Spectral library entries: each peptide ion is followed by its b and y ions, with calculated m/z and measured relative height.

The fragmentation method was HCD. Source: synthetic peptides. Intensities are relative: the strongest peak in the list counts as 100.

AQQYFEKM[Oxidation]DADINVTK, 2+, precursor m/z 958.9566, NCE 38
147.1128(34) "y1"; 200.1030(100) "b2"
248.1605(81) "y2"; 328.1616(73) "b3"
347.2289(22) "y3"; 461.2718(29) "y4"
491.2249(23) "b4"; 574.3559(25) "y5"
638.2933(7) "b5"; 672.2823(4) "b11++"
689.3828(8) "y6"; 760.4199(11) "y7"
767.3359(8) "b6"; 875.4469(10) "y8"
895.4308(2) "b7"; 1022.4823(3) "y9"
1042.4662(2) "b8"; 1343.5573(9) "b11"

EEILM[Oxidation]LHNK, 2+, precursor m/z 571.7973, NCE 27
147.1128(12) "y1"; 259.0925(93) "b2"
261.1557(54) "y2"; 329.6707(2) "y5++"
372.1765(30) "b3"; 386.2127(31) "y6++"
398.2146(36) "y3"; 442.7548(62) "y7++"
485.2606(5) "b4"; 507.2761(15) "y8++"
511.2987(43) "y4"; 632.2960(7) "b5"
658.3341(77) "y5"; 745.3801(5) "b6"
771.4182(100) "y6"; 882.4390(9) "b7"
884.5023(58) "y7"; 996.4819(8) "b8"
1013.5448(3) "y8"

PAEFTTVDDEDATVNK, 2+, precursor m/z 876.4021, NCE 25
147.1128(8) "y1"; 169.0972(36) "b2"
261.1557(38) "y2"; 298.1397(76) "b3"
360.2242(17) "y3"; 445.2082(54) "b4"
446.2064(4) "y8++"; 461.2718(17) "y4"
532.3090(23) "y5"; 546.2559(34) "b5"
647.3035(22) "b6"; 654.3017(2) "y12++"
727.8359(3) "y13++"; 746.3719(18) "b7"
776.3785(15) "y7"; 792.3572(7) "y14++"
827.8758(3) "y15++"; 861.3989(15) "b8"
891.4054(27) "y8"; 976.4258(8) "b9"
1006.4324(100) "y9"; 1105.5007(58) "y10"
1206.5485(82) "y11"; 1220.4954(12) "b11"
1291.5325(6) "b12"; 1307.5962(75) "y12"
1392.5802(6) "b13"; 1454.6646(43) "y13"
1491.6486(5) "b14"; 1583.7072(25) "y14"
1605.6915(2) "b15"; 1654.7443(9) "y15"

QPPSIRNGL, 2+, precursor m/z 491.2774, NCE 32
132.1019(2) "y1"; 378.7218(18) "y7++"
425.7301(5) "b8++"; 427.2481(4) "y8++"
459.2674(15) "y4"; 572.3515(8) "y5"
659.3835(21) "y6"; 756.4363(100) "y7"

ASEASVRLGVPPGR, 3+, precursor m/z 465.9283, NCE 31
159.0764(23) "b2"; 175.1190(18) "y1"
213.6266(14) "y4++"; 288.1190(6) "b3"
329.1932(9) "y3"; 426.2459(36) "y4"
436.2352(3) "b9++"; 475.7983(11) "y9++"
519.3143(45) "y10++"; 554.8329(100) "y11++"
582.3358(7) "y6"; 619.3542(98) "y12++"
662.8702(54) "y13++"; 695.4199(8) "y7"
871.4632(6) "b9"; 970.5316(3) "b10"